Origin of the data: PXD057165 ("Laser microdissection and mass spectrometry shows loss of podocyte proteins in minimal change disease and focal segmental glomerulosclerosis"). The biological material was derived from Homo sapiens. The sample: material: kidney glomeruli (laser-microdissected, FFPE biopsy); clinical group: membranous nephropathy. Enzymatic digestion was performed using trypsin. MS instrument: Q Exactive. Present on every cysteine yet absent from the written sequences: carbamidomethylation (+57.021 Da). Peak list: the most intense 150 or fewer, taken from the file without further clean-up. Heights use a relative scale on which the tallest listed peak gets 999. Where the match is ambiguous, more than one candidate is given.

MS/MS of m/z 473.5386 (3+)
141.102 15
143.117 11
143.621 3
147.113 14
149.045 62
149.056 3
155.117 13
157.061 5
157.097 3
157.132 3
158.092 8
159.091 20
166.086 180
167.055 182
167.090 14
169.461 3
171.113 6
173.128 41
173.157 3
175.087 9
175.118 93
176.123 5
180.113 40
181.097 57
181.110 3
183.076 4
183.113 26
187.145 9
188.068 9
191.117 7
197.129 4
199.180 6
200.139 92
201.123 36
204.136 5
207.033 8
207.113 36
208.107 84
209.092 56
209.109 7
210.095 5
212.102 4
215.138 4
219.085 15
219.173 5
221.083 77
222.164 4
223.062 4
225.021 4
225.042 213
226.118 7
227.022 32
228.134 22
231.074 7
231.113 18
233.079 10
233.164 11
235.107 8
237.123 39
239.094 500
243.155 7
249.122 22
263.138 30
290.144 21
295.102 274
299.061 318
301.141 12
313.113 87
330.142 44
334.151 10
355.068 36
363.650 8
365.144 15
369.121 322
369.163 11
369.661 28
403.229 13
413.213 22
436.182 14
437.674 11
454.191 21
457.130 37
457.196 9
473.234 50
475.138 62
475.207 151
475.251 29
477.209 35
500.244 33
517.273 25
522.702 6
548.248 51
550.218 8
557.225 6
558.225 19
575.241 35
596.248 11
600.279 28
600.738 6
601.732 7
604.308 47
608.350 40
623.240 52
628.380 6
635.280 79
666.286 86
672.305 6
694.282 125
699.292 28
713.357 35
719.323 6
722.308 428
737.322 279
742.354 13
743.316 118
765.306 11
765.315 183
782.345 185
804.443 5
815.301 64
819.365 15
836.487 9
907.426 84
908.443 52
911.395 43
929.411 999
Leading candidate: NIFWTDSNLDR plus a calcium ion in place of two protons (+37.947 Da), site not determined, 40%
Neutral mass: 1417.594 Da
Explained peaks: 158.092 -> y1-NH3, 159.091 -> Imm-W, 175.118 -> y1, 176.123 -> y1 M+1, 200.139 -> a2, 228.134 -> b2, 290.144 -> y2, 403.229 -> y3, 500.244 -> y4-NH3, 517.273 -> y4, 522.702 -> y8^2+, 604.308 -> y5, 815.301 -> b6